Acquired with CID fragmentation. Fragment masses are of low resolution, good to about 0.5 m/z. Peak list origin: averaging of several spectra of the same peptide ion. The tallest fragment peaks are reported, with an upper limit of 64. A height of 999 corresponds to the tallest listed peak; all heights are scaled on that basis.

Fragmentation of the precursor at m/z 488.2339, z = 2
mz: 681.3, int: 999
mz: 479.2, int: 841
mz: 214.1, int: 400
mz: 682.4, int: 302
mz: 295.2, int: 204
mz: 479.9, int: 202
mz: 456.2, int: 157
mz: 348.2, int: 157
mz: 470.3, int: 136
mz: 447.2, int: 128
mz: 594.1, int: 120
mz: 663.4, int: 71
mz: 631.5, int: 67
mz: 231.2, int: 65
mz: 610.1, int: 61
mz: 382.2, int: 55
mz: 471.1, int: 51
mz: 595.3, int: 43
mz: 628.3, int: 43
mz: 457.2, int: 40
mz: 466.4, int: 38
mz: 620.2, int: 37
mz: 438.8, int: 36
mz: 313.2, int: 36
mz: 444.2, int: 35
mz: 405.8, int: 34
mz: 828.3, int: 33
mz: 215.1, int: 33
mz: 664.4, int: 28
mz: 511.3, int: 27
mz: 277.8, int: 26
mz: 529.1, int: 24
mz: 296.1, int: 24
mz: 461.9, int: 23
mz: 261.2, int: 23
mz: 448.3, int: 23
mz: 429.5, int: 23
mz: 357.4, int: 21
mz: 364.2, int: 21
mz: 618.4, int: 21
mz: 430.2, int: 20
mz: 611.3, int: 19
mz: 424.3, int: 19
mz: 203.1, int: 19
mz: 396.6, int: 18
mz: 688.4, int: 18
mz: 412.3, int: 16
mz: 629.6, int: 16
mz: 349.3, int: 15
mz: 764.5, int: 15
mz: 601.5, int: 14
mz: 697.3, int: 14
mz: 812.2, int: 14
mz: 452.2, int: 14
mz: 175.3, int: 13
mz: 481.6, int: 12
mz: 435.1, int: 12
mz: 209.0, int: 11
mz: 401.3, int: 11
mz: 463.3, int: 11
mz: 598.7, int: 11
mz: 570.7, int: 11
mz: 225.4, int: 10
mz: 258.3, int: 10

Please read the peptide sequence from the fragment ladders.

The precursor at m/z 488.2339, charge 2+, has a neutral mass of 974.453 Da.

y series from the C-terminal end, starting value H2O + H+ (19.018):
y2 261.2: +242.2 = possibly E + L/I, or K/Q + N
y3 348.2: +87.0 = S
y4 447.2: +99.0 = V
y5 594.1: +146.9 = F
y6 681.3: +87.2 = S
y7 828.3: +147.0 = maybe F, or M(+15.99)
MH+ minus the last y ion: 147.2 = F

The b ladder begins at 1.007 (a proton) and is read from the N-terminus:
b2 295.2: +294.2 = possibly F + F, or F + M(+15.99), or M + Y, or M(+15.99) + M(+15.99)
b3 382.2: +87.0 = S
b4 529.1: +146.9 = F
b5 628.3: +99.2 = V
Difference between MH+ less water and the last b ion: 329.1 = a stretch of undetermined residues

Putting the steps together: F[147.0 Da]SFVS[242.2 Da]. This is not a full sequence.

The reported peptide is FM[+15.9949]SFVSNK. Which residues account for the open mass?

147.0 = M[+15.9949] (calculated 147.035)
242.2 = NK (calculated 242.138)
Total: 974.453 Da calculated, 974.453 Da from the precursor.

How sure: almost certain
Peak annotations: 681.3: y6, 479.2: precursor-H2O++, 682.4: y6 isotope, 295.2: b2, 348.2: y3, 447.2: y4, 594.1: y5, 663.4: y6-H2O, 382.2: b3, 628.3: b5, 828.3: y7, 511.3: b4-H2O, 529.1: b4, 261.2: y2, 448.3: y4 isotope, 364.2: b3-H2O, 430.2: y4-NH3